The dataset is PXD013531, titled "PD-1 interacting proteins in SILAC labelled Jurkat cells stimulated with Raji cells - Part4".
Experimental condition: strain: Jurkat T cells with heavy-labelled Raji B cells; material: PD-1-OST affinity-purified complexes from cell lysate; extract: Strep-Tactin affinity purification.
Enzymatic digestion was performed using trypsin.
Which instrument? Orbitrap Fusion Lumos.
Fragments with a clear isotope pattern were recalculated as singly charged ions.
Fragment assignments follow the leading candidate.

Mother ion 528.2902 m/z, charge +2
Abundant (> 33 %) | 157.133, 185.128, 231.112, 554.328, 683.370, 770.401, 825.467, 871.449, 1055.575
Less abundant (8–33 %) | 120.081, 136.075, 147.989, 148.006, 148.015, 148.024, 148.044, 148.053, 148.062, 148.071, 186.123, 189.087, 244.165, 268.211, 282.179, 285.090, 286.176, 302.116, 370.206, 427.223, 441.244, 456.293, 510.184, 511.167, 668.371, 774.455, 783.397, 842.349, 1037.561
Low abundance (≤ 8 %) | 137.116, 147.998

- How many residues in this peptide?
  10 residues.

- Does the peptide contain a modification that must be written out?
  Yes. To be listed: a heavy SILAC label on R10.

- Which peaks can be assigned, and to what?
  370.206 -> y3, 441.244 -> y4, 554.328 -> y5, 683.370 -> y6, 770.401 -> y7, 185.128 -> b2, 286.176 -> b3, 871.449 -> b9, 427.223 -> y8-H2O^2+, 157.133 -> a2, 1055.575 -> precursor, 189.087 -> internal TS

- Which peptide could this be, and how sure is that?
  ALTSELANAR[+10.0083]
Posterior probability: 0.99

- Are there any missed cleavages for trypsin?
  No missed cleavages.

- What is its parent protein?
  Moesin (MSN, P26038), residues 524 to 533.

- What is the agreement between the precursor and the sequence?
  The m/z should be 528.2896 in theory, so the error is +1.1 ppm.